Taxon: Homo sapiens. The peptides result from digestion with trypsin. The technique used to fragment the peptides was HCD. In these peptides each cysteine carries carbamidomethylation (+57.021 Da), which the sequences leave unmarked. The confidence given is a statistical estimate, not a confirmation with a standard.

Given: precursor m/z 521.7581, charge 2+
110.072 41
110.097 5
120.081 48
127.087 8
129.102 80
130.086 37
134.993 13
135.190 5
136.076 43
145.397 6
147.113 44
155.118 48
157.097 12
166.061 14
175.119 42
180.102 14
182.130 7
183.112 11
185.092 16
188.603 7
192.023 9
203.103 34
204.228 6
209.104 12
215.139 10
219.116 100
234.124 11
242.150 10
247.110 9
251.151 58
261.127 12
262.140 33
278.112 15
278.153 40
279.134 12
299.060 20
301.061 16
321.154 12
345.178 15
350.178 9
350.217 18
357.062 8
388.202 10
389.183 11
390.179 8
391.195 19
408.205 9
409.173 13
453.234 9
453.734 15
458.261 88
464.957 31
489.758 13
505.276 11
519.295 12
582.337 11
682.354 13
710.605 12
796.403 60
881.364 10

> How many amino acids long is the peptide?
8 amino acid residues.

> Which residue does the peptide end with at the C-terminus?
Lysine, symbol K.

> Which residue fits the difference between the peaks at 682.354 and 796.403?
A residue mass of 114.043, that of asparagine (N), matches the observed gap of 114.049.

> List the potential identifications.
M(ox)VNYIQMK, probability 0.99

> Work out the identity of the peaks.
129.10 y1-18, 130.09 y1-17, 136.08 imm. Y, 147.11 y1, 183.11 b2-64, 219.12 a2, 247.11 b2, 261.13 y2-17, 278.15 y2, 388.20 y3-18, 389.18 y3-17, 391.20 int(NYI), 489.76 prec-64^2+, 519.30 y4, 682.35 y5, 796.40 y6

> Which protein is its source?
Twinfilin-2 (TWF2, Q6IBS0), residues 197 to 204.

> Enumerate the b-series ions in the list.
b2.